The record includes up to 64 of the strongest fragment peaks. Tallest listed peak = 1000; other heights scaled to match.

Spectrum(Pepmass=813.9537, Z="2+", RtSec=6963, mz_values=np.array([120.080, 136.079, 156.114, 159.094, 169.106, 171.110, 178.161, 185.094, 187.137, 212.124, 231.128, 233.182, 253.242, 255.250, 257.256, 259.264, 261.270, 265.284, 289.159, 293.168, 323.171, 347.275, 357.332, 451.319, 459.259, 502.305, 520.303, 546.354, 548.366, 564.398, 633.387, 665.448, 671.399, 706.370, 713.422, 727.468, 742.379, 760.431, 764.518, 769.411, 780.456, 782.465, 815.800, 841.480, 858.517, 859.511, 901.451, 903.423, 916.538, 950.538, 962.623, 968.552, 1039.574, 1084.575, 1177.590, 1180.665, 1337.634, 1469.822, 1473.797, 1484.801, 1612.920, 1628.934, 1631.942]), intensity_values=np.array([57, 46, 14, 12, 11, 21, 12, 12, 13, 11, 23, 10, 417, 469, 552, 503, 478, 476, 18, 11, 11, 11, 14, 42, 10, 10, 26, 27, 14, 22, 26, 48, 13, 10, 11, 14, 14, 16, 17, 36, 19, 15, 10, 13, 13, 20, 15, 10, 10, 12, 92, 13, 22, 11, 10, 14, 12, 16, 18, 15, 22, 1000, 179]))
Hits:
1. [TMTpro]-SYVDMYLK[TMTpro] (probable, 90%)
Mods: a TMTpro tag on the N-terminus and a TMTpro tag on K8
Chemical formula: C63[13C]14H121N11[15N]4O20S
Theoretical neutral mass: 1625.8984 Da
Protein's organism: Cricetulus griseus
Precursor neutral mass: 1625.893 Da
Stretches of unproven order: S1-D4
Identified fragments: 451.319 is y1, 564.398 is y2, 727.468 is y3, 769.411 is b4, 841.480 is y4-NH3, 858.517 is y4

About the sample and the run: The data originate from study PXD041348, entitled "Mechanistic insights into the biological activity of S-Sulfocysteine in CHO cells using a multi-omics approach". Organism(s): Cricetulus griseus. The sample: run type: fraction series; strain: CHO-K1 GS; material: cells; extract: tryptic peptides, high pH reversed-phase fraction; fraction: fraction 3. Enzyme used for proteolysis: trypsin. The mass spectrometer was timsTOF Pro.